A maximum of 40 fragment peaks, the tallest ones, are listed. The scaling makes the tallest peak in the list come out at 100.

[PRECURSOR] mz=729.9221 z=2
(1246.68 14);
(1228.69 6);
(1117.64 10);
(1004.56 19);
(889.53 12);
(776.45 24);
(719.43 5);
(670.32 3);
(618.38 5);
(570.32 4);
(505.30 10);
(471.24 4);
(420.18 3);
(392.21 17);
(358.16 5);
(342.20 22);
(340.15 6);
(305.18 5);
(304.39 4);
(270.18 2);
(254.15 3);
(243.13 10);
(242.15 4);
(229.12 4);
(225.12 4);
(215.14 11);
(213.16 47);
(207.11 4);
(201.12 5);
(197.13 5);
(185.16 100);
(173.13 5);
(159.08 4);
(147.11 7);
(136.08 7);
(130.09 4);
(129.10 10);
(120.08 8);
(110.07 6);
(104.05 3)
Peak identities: 147.11: y1, 305.18: y3, 392.21: y4, 505.30: y5, 618.38: y6, 719.43: y7, 776.45: y8, 889.53: y9, 1004.56: y10, 1117.64: y11, 1246.68: y12, 213.16: b2, 342.20: b3, 570.32: b5, 129.10: y1-H2O, 130.09: y1-NH3, 185.16: a2, 159.08: internal GT, 173.13: internal LS-CO, 197.13: internal TL-H2O, 201.12: internal LS, 215.14: internal TL, 225.12: internal IE-H2O, 229.12: internal LD, 243.13: internal IE, 340.15: internal ELD-H2O, 358.16: internal ELD, 471.24: internal IELD
Sequence: VIELDLGTLLSGTK
Certainty: 0.99
Alternative assignments: none
Molecular formula: C65H115N15O22; Monoisotopic mass: 1457.8341 Da; Share of listed intensity explained: 88%; From protein: Clp R domain-containing protein (PCOR1329_LOCUS69694, A0ABN9WV57); Location: 295-308; Residues whose order the peaks leave open: V1-I2, G12-T13

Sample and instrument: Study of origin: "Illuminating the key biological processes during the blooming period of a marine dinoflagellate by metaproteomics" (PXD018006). In terms of species, the sample is from Prorocentrum donghaiense. Cleaved with trypsin. Fragmentation was carried out by HCD, with Q Exactive HF as the instrument.